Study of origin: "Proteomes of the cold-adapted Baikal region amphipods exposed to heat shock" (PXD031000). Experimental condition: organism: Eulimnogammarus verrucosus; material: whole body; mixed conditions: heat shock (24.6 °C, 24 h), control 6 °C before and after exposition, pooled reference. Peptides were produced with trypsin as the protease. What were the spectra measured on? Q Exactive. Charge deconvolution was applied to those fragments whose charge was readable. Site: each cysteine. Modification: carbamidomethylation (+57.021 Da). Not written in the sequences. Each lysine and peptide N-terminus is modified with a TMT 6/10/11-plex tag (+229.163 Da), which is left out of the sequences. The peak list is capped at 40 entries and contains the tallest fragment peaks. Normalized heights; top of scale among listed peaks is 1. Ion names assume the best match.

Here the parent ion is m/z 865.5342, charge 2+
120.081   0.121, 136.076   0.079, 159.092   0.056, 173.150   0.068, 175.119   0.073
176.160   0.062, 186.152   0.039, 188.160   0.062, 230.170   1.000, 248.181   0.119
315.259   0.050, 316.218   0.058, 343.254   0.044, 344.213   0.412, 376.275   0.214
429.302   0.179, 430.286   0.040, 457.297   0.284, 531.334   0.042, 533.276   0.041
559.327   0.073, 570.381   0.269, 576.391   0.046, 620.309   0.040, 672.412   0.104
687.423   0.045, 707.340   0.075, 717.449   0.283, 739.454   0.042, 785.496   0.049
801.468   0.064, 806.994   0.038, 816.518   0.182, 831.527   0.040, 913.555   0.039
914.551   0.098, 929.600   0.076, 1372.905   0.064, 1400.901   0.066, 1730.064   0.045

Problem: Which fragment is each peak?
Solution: 687.42 [y4]; 801.47 [y5]; 914.55 [y6]; 344.21 [b1]; 457.30 [b2]; 570.38 [b3]; 717.45 [b4]; 816.52 [b5]; 929.60 [b6]; 1400.90 [b8]; 806.99 [b10++]; 316.22 [a1]; 429.30 [a2]; 1372.91 [a8]; 1730.06 [p]; 120.08 [F immonium]; 230.17 [intact tag]

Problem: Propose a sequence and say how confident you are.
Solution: {"NILFVINKPDV": 0.99}

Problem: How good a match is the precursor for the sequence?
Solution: theoretical_mz=865.5345; error=-0.3 ppm.

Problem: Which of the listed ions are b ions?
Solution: b1, b2, b3, b4, b5, b6, b8 and b10.

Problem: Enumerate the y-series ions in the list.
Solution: y4, y5 and y6.